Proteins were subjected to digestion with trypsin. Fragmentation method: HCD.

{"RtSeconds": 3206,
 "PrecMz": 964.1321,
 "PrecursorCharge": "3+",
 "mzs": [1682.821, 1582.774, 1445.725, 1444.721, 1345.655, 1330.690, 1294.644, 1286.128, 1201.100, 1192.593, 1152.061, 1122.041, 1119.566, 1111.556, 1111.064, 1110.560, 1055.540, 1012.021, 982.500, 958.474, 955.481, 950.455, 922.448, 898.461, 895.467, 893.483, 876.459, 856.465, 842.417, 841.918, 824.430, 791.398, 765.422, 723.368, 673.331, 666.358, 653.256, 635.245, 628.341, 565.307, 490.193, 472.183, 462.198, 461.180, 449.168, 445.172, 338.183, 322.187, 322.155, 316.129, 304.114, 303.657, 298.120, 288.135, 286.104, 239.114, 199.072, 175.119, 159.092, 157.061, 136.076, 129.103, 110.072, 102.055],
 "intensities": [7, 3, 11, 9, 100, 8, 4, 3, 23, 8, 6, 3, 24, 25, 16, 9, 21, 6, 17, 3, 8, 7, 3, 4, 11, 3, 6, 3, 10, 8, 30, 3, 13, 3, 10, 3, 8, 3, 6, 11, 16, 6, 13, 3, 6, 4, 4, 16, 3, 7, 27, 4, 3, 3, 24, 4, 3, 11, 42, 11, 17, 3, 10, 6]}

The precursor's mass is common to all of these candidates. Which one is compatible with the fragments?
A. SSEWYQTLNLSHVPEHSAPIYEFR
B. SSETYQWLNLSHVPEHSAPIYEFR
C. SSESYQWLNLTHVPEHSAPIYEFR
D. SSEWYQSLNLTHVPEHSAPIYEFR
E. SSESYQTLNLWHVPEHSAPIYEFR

D = SSEWYQSLNLTHVPEHSAPIYEFR.

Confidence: very strong
Matched peaks: 175.119 y1 | 322.187 y2 | 824.430 y6 | 895.467 y7 | 982.500 y8 | 1119.566 y9 | 1345.655 y11 | 673.331 y11++ | 1444.721 y12 | 791.398 y13++ | 1682.821 y14 | 841.918 y14++ | 898.461 y15++ | 955.481 y16++ | 1012.021 y17++ | 1055.540 y18++ | 1201.100 y20++ | 304.114 b3 | 490.193 b4 | 653.256 b5 | 1110.560 y19-H2O++ | 1111.064 y19-NH3++ | 1192.593 y20-NH3++ | 157.061 b2-H2O | 286.104 b3-H2O | 472.183 b4-H2O | 635.245 b5-H2O | 462.198 a4 | 239.114 int. TH | 288.135 int. EW-CO | 298.120 int. EW-H2O | 316.129 int. EW | 338.183 int. THV | 102.055 imm. E | 110.072 imm. H | 136.076 imm. Y | 159.092 imm. W | 842.417 y14++ isotope | 1111.556 y19-NH3++ isotope | 1445.725 y12 isotope